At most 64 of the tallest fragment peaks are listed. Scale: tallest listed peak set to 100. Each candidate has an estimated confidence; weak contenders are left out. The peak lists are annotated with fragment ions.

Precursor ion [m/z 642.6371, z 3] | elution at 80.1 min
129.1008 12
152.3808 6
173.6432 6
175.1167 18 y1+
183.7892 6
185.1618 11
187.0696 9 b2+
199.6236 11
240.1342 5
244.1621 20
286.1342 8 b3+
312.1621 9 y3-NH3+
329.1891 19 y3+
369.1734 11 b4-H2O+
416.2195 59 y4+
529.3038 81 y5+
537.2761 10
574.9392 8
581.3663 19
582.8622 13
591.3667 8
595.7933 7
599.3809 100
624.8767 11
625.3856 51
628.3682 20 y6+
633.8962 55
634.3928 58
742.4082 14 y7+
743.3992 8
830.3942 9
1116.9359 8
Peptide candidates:
1. EGVTLM(ox)M(ox)SDSTNVLSPGR, fairly confident
Modifications: oxidation on M6 and oxidation on M7 | Calculated monoisotopic mass: 1924.8870 Da | Explained intensity: 36% | Bonds covered: 8 of 17 | Residues the ladder does not order: E1-G2, T4-T11, P16-G17

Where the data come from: The sample: organism: Nicotiana benthamiana. Protease: trypsin. Data were collected with HCD fragmentation on Orbitrap Exploris 480.